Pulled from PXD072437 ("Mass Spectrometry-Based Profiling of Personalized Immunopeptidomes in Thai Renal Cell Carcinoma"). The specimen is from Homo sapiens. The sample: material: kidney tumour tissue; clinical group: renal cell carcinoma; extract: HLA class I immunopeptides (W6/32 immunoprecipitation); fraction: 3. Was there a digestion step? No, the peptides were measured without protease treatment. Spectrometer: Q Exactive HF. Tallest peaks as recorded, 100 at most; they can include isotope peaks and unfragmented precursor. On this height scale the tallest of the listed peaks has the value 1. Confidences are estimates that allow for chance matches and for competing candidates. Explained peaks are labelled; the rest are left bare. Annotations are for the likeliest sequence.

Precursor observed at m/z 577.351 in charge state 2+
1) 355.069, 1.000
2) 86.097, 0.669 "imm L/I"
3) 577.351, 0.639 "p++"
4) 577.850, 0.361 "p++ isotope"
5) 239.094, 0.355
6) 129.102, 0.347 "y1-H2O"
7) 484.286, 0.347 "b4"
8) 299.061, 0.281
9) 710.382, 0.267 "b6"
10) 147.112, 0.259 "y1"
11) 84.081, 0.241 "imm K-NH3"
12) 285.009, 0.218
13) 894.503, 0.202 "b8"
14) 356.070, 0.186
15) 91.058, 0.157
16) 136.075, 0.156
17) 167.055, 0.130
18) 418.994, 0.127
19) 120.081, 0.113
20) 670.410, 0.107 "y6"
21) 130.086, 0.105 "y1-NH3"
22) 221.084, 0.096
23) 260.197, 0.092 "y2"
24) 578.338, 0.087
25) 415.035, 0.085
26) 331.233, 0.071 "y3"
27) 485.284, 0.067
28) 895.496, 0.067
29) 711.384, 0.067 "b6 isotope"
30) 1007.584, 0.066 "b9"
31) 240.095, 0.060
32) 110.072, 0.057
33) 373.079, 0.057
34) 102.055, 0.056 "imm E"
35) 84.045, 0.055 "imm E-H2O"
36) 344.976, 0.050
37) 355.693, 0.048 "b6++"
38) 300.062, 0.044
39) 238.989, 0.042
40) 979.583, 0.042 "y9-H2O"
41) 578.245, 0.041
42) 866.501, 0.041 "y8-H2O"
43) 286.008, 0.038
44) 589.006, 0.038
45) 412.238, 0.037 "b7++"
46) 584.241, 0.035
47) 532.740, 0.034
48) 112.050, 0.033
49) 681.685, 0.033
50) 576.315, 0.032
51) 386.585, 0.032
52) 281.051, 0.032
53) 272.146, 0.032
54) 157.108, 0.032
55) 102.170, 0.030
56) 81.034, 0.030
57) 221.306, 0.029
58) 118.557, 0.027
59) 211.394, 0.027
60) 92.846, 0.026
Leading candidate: RIVDPEIALK
Confidence: almost certain, 99%
Formula: C52H92N14O15
Intensity explained: 51%
Bond coverage: 5 of 9
Protein match: Cleavage stimulation factor subunit 2 (CSTF2, P33240)
Taxon: Homo sapiens
Order taken from the database: R1-D4, P5-E6